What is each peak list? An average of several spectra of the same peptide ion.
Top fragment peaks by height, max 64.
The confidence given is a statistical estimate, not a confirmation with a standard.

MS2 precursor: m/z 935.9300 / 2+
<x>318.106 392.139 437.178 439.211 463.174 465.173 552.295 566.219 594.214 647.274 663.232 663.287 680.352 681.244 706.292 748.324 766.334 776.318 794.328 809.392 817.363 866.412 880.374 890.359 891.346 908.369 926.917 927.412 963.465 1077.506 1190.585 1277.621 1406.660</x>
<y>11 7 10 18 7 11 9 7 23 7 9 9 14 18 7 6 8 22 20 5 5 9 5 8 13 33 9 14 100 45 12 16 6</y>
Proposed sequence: AMDFESLNPGEQIYEK (99%)
Modifications: none; Molecular formula: C82H123N19O29S; Monoisotopic mass: 1869.8455 Da; Bonds covered: 11 of 15
Ions assigned: 318.106 b3+, 392.139 int(DFE), 437.178 a4+, 439.211 y3+, 465.173 b4+, 552.295 y4+, 566.219 a5+, 594.214 b5+, 663.232 b6-H2O+, 680.352 y5+, 681.244 b6+, 766.334 a7+, 776.318 b7-H2O+, 794.328 b7+, 809.392 y6+, 866.412 y7+, 880.374 a8+, 890.359 b8-H2O+, 891.346 b8-NH3+, 908.369 b8+, 926.917 prec-H2O++, 927.412 prec-NH3++, 963.465 y8+, 1077.506 y9+, 1190.585 y10+, 1277.621 y11+, 1406.660 y12+

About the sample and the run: Derived from Zea mays. Peptide fragmentation: CID.